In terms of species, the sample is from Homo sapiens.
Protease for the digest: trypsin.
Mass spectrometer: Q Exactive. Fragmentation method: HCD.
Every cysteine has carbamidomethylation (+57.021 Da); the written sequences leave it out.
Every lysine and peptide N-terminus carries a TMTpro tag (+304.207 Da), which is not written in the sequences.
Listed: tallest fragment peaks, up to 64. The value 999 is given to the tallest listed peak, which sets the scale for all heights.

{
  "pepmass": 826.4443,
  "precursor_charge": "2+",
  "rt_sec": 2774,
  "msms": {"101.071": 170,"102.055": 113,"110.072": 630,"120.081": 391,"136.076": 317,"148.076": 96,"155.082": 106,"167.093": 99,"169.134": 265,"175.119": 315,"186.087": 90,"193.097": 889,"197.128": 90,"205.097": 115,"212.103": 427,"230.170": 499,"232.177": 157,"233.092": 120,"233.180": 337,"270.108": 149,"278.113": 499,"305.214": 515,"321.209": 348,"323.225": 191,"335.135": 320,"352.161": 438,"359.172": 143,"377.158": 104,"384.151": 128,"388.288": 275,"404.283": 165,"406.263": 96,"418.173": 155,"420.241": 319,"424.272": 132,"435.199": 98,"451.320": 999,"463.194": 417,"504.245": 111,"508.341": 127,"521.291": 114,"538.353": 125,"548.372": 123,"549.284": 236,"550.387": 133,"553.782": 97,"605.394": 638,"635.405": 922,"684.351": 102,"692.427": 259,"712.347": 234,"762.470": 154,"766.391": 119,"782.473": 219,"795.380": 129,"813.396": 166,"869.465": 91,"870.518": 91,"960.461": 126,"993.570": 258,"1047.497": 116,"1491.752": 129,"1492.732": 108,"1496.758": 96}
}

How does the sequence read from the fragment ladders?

Precursor (2+) at m/z 826.4443: neutral mass 1650.874 Da.

The y ladder begins at 19.018 (water plus a proton) and is read from the C-terminus:
y1 451.320: +432.302 = K(+304.21)
y2 508.341: +57.021 = G
y3 605.394: +97.053 = P
y4 692.427: +87.033 = S
From the last y ion up to MH+: 959.45 = residues left unassigned

b series read N-terminus first; origin at a proton (1.007):
b1 420.241: +419.234 = D with the terminal +304.21
b2 549.284: +129.043 = E
b3 712.347: +163.063 = Y
b4 813.396: +101.049 = T
b5 960.461: +147.065 = F
b6 1047.497: +87.036 = S
From the last b ion to the whole peptide (MH+, less water): 586.37 = residues left unassigned

So the match is DEYTFSPGK, and its mass works out to 1650.875 Da.

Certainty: very strong, 99%
Fragment ions: 102.055 [E immonium], 120.081 [F immonium], 136.076 [Y immonium], 305.214 [tag ion], 420.241 [b1], 451.320 [y1], 508.341 [y2], 521.291 [a2], 549.284 [b2], 605.394 [y3], 684.351 [a3], 692.427 [y4], 712.347 [b3], 795.380 [b4-18], 813.396 [b4], 960.461 [b5], 1047.497 [b6]